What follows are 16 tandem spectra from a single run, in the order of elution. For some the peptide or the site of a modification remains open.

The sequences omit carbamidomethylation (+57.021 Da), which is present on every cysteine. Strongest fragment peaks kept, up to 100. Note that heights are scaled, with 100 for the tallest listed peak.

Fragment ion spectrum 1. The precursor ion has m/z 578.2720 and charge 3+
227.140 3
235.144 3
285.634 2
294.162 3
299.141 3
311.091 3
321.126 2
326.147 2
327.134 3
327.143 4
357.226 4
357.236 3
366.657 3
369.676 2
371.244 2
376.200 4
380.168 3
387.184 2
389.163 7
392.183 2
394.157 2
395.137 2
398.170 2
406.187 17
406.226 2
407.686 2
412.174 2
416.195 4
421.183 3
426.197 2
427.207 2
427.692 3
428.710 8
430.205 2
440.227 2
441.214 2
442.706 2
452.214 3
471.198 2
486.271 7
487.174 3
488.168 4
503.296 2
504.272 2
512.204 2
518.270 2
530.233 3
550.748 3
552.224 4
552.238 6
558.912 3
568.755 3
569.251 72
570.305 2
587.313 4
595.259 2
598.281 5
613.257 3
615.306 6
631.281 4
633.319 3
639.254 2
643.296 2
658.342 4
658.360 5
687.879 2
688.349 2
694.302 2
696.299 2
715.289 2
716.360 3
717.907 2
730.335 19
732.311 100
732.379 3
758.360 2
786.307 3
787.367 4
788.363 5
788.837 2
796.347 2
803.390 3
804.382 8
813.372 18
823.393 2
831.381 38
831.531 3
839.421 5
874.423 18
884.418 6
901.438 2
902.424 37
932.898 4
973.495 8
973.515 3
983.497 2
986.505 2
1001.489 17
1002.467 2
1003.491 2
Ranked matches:
1) SLREEDTAVYYCAR (0.99)
Labelled peaks: y3 406.187, y4 569.251, y5 732.311, y5++ 366.657, y13++ 823.393, b3 357.226, b4 486.271, b5 615.306, b6 730.335, b7 831.381, b7++ 416.195, b8 902.424, b9 1001.489, y3-NH3 389.163, y4-NH3 552.224, y5-NH3 715.289, y9-H2O++ 550.748, b5-NH3 598.281, b7-H2O 813.372, b7-NH3++ 407.686, b8-H2O 884.418, b8-H2O++ 442.706, a5 587.313, a7 803.390, a8 874.423, a9 973.495, internal YY-CO 299.141, internal YY 327.134, internal DTAV 387.184, internal YCA 395.137

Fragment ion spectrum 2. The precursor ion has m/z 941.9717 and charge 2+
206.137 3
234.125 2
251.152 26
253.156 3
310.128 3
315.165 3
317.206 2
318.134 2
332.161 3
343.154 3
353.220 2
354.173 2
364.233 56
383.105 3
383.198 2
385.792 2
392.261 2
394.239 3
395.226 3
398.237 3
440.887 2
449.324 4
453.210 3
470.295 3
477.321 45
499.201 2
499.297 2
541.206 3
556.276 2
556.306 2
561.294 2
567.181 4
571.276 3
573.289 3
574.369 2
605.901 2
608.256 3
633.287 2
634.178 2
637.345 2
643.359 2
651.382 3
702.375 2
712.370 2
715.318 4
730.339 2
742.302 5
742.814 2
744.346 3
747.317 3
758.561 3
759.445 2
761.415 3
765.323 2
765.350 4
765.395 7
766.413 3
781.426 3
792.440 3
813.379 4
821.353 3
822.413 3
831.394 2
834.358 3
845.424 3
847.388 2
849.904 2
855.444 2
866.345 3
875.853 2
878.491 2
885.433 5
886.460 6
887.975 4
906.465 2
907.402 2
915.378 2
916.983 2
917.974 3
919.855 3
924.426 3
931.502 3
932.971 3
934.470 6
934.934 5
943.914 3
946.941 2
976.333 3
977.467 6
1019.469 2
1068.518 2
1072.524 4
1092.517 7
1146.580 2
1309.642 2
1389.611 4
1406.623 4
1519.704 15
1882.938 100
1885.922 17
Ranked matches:
1) IHILPSMNPDGYEVAAR (0.99)
Labelled peaks: y7 765.395, y9 977.467, y13 1406.623, y14 1519.704, y16++ 885.433, b2 251.152, b3 364.233, b4 477.321, b5 574.369, b7 792.440, y13-NH3 1389.611, a4 449.324, parent-H2O++ 932.971, parent 1882.938

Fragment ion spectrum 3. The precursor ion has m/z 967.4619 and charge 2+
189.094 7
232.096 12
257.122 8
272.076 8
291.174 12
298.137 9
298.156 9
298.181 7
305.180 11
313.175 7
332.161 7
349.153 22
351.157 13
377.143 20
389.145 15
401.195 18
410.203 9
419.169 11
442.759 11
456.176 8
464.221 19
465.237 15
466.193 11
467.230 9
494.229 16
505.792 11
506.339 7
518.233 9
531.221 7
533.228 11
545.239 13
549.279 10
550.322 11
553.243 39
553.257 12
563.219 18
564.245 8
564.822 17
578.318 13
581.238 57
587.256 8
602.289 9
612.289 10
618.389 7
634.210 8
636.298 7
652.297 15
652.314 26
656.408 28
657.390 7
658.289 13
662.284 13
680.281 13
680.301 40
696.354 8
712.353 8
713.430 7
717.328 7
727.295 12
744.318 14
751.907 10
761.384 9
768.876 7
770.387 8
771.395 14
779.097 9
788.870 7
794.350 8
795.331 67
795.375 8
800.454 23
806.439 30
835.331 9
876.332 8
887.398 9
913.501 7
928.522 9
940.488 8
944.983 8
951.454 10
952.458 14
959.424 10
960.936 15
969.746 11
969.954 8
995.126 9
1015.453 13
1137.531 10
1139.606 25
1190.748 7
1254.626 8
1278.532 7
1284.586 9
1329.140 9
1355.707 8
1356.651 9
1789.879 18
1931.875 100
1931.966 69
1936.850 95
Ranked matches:
1) SGSYWVDPNQGSPLDAIK (0.99)
Labelled peaks: y6 656.408, y8 800.454, y9 928.522, y11 1139.606, y12 1254.626, y14++ 770.387, y16 1789.879, b3 232.096, b5 581.238, b6 680.301, b7 795.331, b12 1278.532, y14-H2O++ 761.384, b4-H2O 377.143, b5-H2O 563.219, b6-H2O 662.284, a5 553.243, a6 652.314, internal YWVD 564.245

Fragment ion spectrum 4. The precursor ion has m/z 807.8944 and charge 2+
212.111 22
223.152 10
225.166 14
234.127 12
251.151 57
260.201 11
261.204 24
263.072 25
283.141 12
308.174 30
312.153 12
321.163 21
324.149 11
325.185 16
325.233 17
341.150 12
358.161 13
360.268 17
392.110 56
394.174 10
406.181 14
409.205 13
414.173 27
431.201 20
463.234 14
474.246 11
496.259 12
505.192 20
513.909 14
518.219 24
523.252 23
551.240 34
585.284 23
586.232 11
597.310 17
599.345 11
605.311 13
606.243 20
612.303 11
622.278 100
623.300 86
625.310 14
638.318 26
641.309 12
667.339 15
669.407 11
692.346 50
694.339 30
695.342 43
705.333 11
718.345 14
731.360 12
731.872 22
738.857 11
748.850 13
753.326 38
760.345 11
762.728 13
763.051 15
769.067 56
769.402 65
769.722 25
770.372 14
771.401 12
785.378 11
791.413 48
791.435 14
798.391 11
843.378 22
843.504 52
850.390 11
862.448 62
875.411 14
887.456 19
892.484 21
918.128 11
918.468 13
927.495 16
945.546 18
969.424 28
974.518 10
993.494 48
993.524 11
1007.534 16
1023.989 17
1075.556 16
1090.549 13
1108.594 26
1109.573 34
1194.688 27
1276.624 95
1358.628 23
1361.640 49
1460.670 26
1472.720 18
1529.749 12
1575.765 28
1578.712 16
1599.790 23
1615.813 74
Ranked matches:
1) (pyro)-QDLPNAMAVSELTDK (0.98)
Labelled peaks: y5 605.311, y6 692.346, y7 791.413, y8 862.448, y9 993.494, y12++ 638.318, b5 551.240, b6 622.278, b7 753.326, a3 312.153, a5 523.252

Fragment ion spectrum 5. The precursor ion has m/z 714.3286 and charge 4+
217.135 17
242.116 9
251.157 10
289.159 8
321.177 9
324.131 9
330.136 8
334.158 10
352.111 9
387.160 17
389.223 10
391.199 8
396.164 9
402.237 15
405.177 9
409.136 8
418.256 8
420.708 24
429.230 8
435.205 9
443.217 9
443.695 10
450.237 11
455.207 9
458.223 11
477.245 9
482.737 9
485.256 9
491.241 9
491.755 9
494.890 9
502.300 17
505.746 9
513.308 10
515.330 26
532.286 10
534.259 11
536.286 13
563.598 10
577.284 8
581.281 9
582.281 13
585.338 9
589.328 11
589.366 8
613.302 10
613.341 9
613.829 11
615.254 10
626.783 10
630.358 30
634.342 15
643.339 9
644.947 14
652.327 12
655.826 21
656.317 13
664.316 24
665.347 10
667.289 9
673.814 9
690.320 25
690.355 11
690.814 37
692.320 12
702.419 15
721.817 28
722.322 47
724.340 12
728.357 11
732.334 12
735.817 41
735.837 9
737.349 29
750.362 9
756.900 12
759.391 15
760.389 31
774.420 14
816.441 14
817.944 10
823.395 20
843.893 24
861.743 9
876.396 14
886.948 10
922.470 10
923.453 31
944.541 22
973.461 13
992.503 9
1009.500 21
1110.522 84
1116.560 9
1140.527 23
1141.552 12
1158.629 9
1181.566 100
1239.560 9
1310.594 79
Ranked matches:
1) HLSEYTHIEAECPFMSYEDLLNR (0.99)
Labelled peaks: y2 289.159, y4 515.330, y5 630.358, y6 759.391, y7 922.470, y8 1009.500, y9 1140.527, b8++ 491.241, b9 1110.522, b10 1181.566, b11 1310.594, b12++ 735.817, b16+++ 644.947, y5-NH3 613.341, b10-H2O++ 582.281

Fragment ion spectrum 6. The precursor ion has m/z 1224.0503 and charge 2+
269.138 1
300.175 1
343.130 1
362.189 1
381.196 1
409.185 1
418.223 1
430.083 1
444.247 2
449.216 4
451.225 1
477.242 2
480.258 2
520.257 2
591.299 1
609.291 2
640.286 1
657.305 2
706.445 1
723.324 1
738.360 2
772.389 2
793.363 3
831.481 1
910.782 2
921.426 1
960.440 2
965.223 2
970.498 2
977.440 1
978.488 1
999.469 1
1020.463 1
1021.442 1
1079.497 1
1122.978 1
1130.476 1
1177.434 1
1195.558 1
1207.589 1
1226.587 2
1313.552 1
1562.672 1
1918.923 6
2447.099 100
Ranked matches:
1) GFGFVTFENPEDAKDAMAAMNGK (0.90)
Labelled peaks: y4 449.216, y5 520.257, y6 591.299, y8 793.363, y15 1562.672, y22++ 1195.558, b4 409.185, b6 609.291, b9 999.469, b7-H2O 738.360, b10-NH3 1079.497, parent 2447.099

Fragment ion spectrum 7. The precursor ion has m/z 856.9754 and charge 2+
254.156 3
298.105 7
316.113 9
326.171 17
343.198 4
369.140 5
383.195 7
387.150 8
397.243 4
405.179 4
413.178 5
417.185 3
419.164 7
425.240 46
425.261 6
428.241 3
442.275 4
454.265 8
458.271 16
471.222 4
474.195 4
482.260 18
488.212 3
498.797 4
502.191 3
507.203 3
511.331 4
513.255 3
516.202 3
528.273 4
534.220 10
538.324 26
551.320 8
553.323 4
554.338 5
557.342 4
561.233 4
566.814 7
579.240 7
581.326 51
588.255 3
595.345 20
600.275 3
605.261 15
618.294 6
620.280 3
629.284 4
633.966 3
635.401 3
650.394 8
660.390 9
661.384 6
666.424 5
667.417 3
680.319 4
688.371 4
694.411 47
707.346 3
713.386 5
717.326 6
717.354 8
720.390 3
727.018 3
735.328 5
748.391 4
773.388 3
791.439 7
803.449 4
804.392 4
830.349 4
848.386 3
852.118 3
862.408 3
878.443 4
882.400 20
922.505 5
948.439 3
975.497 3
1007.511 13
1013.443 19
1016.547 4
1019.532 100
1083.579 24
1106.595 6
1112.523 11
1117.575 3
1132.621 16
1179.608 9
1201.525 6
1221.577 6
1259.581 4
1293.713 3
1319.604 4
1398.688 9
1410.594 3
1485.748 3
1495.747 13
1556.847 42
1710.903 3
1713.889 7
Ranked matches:
1) GVPVEVIPMAYVPVSR (0.99)
Labelled peaks: y4 458.271, y5 557.342, y7 791.439, y9 1019.532, y10 1132.621, y10++ 566.814, y14 1556.847, b5 482.260, b6 581.326, b7 694.411, b9 922.505, a5 454.265, internal PVE 326.171, internal VPVE 425.240, internal PVEVI 538.324

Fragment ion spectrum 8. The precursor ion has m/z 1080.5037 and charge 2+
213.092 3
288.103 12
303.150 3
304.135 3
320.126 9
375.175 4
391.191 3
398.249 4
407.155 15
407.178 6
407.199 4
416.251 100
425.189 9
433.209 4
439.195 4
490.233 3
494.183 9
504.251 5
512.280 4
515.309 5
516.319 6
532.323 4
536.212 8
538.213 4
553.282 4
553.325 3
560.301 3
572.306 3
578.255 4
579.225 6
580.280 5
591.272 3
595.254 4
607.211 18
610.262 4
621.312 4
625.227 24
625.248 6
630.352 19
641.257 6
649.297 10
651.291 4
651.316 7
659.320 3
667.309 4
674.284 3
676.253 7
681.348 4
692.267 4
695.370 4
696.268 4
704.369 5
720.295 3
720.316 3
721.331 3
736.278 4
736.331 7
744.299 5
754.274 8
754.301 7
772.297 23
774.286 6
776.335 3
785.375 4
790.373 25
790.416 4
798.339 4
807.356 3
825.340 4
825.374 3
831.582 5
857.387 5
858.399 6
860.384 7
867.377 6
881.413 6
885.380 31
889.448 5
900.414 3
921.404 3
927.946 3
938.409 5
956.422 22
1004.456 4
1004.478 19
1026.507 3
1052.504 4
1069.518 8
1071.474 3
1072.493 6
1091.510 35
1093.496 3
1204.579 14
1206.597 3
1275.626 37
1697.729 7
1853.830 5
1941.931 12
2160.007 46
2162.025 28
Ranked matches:
1) MSSFGDFIALSDVCDVPTAK (0.99)
Labelled peaks: y4 416.251, y5 515.309, y6 630.352, y7 790.373, y8 889.448, y9 1004.478, y10 1091.510, y11 1204.579, y12 1275.626, y17++ 927.946, y18 1941.931, b6 625.227, b7 772.297, b8 885.380, b9 956.422, b10 1069.518, b3-H2O 288.103, b6-H2O 607.211, b7-H2O 754.274, b8-H2O 867.377, b9-H2O 938.409, a7 744.299, a8 857.387, parent 2160.007, internal FGD 320.126, internal SFGD 407.155, internal GDFI 433.209

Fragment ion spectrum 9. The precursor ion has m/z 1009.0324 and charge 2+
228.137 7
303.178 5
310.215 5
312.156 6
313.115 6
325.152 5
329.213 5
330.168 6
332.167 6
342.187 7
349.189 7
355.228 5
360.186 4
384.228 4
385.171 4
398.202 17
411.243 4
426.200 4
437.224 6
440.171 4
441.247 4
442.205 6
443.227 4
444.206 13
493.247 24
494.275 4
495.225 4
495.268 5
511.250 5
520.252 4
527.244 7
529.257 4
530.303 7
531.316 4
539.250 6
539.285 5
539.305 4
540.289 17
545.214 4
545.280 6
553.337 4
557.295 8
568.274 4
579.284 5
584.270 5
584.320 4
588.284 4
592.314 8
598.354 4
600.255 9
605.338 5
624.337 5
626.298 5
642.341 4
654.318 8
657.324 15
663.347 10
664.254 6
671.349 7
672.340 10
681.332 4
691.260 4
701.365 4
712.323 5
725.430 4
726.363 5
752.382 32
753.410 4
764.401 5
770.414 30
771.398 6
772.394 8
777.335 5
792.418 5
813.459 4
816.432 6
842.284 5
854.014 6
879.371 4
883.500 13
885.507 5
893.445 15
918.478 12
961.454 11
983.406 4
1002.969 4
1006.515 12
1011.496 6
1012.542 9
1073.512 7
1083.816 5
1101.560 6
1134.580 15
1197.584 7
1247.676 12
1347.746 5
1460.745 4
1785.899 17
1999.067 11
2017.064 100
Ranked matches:
1) TLDGGLNVIQLETAVGAAM(ox)K (0.99)
Labelled peaks: y5 493.247, y6 592.314, y7 663.347, y8 764.401, y9 893.445, y10 1006.515, y11 1134.580, y12 1247.676, y12++ 624.337, b3 330.168, b5 444.206, b6 557.295, b7 671.349, b8 770.414, b9 883.500, y18-NH3 1785.899, b3-H2O 312.156, b5-H2O 426.200, b6-H2O 539.285, b7-NH3 654.318, b8-H2O 752.382, parent 2017.064, internal GGL 228.137, internal GLNV 384.228

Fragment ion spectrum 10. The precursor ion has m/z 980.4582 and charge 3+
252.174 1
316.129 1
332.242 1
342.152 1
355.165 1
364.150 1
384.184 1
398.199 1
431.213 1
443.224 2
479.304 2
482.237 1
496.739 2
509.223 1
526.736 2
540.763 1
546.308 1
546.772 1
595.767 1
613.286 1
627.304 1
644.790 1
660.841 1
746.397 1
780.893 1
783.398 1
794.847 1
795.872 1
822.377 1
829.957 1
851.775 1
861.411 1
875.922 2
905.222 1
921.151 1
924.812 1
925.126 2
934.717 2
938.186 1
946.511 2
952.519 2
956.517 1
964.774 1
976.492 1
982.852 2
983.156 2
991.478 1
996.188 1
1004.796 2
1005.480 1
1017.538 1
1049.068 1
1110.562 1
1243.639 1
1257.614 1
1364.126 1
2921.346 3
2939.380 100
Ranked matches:
1) (pyro)-QVDRPGFFMEPTVFTDVEDHMFIAK (0.60)
Labelled peaks: y6 746.397, y7++ 431.213, y17++ 1005.480, b4 482.237, b10++ 595.767, y11-NH3++ 644.790, parent 2939.380

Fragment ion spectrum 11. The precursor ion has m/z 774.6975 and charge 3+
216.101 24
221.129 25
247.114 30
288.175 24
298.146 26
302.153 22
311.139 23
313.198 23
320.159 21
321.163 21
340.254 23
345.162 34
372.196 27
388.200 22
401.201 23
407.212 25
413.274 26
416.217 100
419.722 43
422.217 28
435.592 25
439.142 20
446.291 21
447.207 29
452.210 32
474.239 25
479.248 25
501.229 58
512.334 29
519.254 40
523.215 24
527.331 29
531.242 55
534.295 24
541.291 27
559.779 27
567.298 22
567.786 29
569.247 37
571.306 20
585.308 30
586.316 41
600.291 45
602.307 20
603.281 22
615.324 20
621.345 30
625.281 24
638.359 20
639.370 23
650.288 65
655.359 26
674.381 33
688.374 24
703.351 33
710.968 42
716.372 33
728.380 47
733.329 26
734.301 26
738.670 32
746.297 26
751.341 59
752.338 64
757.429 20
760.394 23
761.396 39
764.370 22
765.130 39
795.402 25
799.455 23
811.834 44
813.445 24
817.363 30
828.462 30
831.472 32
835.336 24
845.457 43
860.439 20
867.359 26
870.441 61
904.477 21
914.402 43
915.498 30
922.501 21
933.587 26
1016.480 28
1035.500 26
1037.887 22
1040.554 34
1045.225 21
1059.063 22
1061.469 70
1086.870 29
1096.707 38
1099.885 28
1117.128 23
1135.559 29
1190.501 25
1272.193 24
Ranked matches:
1) TFAEPLTAAMVEFYTMSQER (0.90)
Labelled peaks: y4 519.254, y5 650.288, y6 751.341, y7 914.402, y8 1061.469, y8++ 531.242, y9 1190.501, b3 320.159, b7 760.394, y6-H2O 733.329, y6-NH3 734.301, b3-H2O 302.153, a2 221.129

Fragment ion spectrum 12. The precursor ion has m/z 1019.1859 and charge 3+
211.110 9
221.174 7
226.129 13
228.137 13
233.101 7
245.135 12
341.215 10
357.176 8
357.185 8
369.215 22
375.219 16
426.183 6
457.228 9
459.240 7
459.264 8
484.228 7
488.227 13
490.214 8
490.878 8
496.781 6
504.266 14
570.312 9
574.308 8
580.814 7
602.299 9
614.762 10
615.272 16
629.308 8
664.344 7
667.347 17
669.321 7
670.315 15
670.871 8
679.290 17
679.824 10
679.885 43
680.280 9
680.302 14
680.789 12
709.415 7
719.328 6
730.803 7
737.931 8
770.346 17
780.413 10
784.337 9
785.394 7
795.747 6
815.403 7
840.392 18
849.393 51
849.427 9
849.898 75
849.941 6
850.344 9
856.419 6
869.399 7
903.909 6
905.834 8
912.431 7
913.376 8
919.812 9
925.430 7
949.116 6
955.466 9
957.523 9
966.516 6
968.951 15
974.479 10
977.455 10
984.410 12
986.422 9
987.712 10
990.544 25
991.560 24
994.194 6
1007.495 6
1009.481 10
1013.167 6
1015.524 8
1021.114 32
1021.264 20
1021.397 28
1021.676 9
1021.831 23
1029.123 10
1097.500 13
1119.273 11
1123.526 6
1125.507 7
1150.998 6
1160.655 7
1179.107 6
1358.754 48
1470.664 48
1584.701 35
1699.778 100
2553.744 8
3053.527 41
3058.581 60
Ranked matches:
1) HLEGMSEEAIMELNLPTGIPILYELDK (0.99)
Labelled peaks: y3 375.219, y4 504.266, y6 780.413, y8 990.544, y10 1160.655, y12 1358.754, y12++ 679.885, b7 784.337, b8 913.376, b9 984.410, b10 1097.500, b11++ 614.762, b12++ 679.290, b13 1470.664, b14 1584.701, b15++ 849.393, y12-H2O++ 670.871, b15-H2O++ 840.392, parent-H2O+++ 1013.167, internal LNL 341.215, internal ELN 357.176, internal LPTG 369.215, b15++ 13C 849.898

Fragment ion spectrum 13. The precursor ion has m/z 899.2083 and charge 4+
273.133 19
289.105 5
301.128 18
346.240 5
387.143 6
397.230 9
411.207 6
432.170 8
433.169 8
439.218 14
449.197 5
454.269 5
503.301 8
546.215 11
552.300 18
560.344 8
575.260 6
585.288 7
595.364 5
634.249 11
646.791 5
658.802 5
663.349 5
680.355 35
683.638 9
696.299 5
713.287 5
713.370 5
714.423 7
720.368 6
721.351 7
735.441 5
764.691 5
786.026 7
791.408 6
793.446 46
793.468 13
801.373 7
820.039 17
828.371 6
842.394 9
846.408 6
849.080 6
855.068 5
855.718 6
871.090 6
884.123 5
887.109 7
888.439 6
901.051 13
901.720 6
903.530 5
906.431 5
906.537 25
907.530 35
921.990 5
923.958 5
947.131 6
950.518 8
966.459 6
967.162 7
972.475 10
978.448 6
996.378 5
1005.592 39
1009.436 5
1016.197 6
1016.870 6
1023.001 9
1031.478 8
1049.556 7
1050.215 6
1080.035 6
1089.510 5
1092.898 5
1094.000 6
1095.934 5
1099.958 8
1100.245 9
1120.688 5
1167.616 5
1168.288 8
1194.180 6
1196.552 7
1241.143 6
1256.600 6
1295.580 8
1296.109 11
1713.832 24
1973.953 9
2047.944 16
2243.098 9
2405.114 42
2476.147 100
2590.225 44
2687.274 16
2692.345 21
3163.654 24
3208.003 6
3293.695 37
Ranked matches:
1) NWMNSLGVNPHVNHLYGDLQDALVILQLYEK (0.99)
Labelled peaks: y3 439.218, y4 552.300, y5 680.355, y6 793.446, y6++ 397.230, y7 906.537, y8 1005.592, y8++ 503.301, y10++ 595.364, y21++ 1241.143, y27+++ 1016.870, y29 3293.695, b2 301.128, b3 432.170, b4 546.215, b15 1713.832, b18+++ 683.638, b19+++ 721.351, b21 2405.114, b22 2476.147, a2 273.133, internal PHVNH 585.288

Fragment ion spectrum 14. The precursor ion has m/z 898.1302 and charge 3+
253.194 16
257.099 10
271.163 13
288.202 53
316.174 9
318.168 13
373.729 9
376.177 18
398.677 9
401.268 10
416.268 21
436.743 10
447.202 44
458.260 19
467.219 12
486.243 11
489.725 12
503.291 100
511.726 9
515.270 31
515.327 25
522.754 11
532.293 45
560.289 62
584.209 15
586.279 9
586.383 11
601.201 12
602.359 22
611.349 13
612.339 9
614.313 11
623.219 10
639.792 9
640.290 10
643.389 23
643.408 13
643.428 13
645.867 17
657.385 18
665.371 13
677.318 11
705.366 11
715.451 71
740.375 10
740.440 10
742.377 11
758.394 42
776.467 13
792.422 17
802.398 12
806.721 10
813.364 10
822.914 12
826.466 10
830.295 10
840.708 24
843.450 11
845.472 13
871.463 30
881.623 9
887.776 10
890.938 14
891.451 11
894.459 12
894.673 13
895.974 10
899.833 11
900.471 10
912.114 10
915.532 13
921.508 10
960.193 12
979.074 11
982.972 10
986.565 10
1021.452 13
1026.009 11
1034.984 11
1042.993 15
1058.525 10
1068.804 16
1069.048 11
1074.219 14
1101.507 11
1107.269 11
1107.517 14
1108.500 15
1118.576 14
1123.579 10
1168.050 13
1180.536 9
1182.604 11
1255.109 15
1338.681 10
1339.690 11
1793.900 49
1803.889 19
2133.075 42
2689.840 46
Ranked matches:
1) ALMMLPTIIADNAGYDSAELVSQLR (0.90)
Labelled peaks: y2 288.202, y3 416.268, y4 503.291, y5 602.359, y6 715.451, y8 915.532, y8++ 458.260, y20 2133.075, y21++ 1123.579, b3 316.174, b4 447.202, b5 560.289, b7 758.394, b8 871.463, y7-H2O 826.466, y17-H2O 1803.889, y20-NH3++ 1058.525, b7-H2O 740.375, b13-NH3 1338.681, a5 532.293, b13-NH3 13C 1339.690

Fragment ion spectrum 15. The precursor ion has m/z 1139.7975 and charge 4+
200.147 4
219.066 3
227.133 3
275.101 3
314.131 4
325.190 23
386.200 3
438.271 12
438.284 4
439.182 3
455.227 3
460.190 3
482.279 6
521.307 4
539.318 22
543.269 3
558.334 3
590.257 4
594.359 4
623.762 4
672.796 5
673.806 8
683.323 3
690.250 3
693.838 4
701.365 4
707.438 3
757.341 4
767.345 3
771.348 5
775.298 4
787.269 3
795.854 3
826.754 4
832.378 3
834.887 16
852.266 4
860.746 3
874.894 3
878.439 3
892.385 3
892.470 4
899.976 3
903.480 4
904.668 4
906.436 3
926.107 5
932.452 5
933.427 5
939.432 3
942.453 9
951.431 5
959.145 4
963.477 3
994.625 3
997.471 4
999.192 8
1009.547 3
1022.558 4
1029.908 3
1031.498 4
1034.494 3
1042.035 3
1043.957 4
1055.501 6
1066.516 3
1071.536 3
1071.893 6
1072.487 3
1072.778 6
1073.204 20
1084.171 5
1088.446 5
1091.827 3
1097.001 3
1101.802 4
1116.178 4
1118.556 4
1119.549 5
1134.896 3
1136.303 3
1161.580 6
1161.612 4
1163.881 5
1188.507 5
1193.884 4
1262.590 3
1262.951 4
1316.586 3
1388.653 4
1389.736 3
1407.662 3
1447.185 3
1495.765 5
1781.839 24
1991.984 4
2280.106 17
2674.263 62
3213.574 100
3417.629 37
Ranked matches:
1) EAMQQADDWLGVPQVITPEEIVDPNVDEHSVMTYLSQFPK (0.60)
Labelled peaks: y17 1991.984, y23 2674.263, y25+++ 963.477, y28+++ 1071.536, b4 460.190, b10 1188.507, b16 1781.839, y16-NH3++ 939.432

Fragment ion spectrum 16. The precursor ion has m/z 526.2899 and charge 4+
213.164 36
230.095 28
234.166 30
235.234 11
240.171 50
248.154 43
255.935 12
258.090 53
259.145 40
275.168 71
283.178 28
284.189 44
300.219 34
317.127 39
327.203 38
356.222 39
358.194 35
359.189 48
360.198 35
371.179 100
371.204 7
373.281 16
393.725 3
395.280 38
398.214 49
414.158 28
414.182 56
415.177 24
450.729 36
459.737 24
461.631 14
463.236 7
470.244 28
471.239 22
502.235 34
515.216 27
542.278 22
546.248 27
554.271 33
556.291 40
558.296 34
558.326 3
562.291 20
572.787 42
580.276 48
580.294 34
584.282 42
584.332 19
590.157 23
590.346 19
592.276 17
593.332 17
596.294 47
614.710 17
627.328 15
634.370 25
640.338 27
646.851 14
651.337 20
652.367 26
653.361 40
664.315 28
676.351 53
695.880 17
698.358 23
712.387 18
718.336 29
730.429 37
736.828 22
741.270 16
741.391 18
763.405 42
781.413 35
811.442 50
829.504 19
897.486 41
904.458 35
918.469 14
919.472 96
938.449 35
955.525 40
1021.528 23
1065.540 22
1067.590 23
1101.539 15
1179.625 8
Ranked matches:
1) VKPCIGGVILFHETLYQK (0.90)
Labelled peaks: y2 275.168, y5 652.367, y6 781.413, y7 918.469, y7++ 459.737, y8 1065.540, y11++ 695.880, b7 712.387, b8 811.442, y6-H2O 763.405, y7-H2O++ 450.729, b11-NH3++ 584.332

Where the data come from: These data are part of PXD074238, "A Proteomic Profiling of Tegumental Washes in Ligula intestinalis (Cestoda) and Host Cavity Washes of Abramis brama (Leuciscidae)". The study characterises the host–parasite interface between Ligula intestinalis plerocercoids and their fish host, the common bream. Proteomes of tegumental washes from the parasite surface and of body cavity washes from infected and uninfected bream were compared, with each sample run in duplicate. Sample conditions: extract: PBS wash with protease inhibitors. Enzyme: trypsin. Mass spectrometer used: timsTOF Pro.